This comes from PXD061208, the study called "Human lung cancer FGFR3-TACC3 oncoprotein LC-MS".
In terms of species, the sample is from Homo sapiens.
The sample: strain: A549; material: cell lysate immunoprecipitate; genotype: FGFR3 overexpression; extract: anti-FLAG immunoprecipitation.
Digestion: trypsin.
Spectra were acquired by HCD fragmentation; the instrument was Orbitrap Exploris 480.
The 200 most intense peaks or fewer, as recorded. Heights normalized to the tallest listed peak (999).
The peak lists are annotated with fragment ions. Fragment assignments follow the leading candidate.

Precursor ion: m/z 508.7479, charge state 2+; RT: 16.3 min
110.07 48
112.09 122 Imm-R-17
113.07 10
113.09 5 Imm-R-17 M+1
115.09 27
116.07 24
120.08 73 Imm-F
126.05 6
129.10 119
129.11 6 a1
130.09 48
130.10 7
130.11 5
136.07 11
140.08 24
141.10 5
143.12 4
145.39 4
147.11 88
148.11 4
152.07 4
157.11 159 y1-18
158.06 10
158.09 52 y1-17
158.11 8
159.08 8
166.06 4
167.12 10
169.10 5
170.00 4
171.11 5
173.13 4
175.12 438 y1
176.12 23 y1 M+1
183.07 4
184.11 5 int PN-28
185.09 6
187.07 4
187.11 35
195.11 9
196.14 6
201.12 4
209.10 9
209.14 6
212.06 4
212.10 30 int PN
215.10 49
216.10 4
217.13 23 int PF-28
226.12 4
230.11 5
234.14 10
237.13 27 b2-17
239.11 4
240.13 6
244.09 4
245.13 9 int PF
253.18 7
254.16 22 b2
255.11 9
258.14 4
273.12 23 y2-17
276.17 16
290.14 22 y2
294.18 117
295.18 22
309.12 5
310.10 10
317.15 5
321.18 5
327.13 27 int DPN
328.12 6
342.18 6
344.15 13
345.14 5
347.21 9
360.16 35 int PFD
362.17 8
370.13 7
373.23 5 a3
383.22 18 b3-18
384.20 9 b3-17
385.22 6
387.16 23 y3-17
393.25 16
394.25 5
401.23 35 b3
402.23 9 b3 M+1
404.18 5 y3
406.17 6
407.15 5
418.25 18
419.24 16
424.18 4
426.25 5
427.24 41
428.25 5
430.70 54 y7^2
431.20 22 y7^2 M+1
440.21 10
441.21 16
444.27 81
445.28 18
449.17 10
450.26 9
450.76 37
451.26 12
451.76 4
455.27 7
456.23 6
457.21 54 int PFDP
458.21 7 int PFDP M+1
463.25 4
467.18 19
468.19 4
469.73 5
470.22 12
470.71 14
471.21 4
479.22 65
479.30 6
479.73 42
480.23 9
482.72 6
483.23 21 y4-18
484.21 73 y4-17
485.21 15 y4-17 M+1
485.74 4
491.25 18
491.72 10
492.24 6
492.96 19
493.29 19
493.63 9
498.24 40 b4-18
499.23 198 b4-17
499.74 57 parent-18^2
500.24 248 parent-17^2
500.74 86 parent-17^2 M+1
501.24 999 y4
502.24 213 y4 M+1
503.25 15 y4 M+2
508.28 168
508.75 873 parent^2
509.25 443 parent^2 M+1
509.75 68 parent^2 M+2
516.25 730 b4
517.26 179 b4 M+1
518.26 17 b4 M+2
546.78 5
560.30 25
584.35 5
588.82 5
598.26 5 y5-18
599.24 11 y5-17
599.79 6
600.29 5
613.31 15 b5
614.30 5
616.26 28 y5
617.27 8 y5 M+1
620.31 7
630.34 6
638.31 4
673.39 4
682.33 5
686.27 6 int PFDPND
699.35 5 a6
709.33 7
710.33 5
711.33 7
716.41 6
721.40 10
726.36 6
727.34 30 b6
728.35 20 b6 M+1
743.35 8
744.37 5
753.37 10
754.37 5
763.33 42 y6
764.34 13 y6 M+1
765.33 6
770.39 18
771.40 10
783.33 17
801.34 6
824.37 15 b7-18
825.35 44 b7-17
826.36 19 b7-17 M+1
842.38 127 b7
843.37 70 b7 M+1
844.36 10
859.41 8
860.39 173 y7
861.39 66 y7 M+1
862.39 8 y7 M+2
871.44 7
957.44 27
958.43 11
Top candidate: RPFDPNDR
ID confidence: 0.99
PTMs: none | Theoretical neutral mass: 1015.4835 Da | Mass error: -2.3 ppm | Bonds covered: 7 of 7 | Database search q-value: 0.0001 | Protein: Serine/arginine-rich splicing factor 7 (SRSF7, Q16629) | Protein positions: 98-105 | Order not shown by the fragments: none